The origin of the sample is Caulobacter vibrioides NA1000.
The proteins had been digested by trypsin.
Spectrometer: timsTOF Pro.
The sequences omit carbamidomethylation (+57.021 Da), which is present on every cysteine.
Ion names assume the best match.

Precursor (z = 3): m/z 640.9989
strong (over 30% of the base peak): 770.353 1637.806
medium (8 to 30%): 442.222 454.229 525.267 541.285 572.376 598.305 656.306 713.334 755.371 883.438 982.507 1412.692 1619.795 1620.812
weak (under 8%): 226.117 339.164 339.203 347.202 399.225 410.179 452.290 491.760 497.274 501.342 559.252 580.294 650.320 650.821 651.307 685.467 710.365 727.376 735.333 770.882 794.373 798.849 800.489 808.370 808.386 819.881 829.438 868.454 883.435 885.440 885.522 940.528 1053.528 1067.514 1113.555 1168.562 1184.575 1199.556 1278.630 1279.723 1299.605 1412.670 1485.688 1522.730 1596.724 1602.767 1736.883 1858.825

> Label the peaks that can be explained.
| m/z | ion |
|---|---|
| 347.202 | y3 |
| 541.285 | y5 |
| 598.305 | y6 |
| 713.334 | y7 |
| 770.353 | y8 |
| 883.438 | y9 |
| 442.222 | y9^2+ |
| 982.507 | y10 |
| 491.760 | y10^2+ |
| 1113.555 | y11 |
| 1184.575 | y12 |
| 1299.605 | y13 |
| 1412.692 | y14 |
| 770.882 | y15^2+ |
| 1637.806 | y16 |
| 1736.883 | y17 |
| 580.294 | y6-18 |
| 1522.730 | y15-18 |
| 1619.795 | y16-18 |
| 226.117 | PQ internal |
| 339.203 | PQL internal |
| 454.229 | PQLD internal |
| 525.267 | PQLDA internal |
| 656.306 | PQLDAM internal |
| 1620.812 | y16-18 M+1 |

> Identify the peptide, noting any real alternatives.
* ALVPQLDAMVLGDGGHATR	good, 90%

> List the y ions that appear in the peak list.
y3, y5, y6, y7, y8, y9, y10, y11, y12, y13, y14, y15, y16 and y17.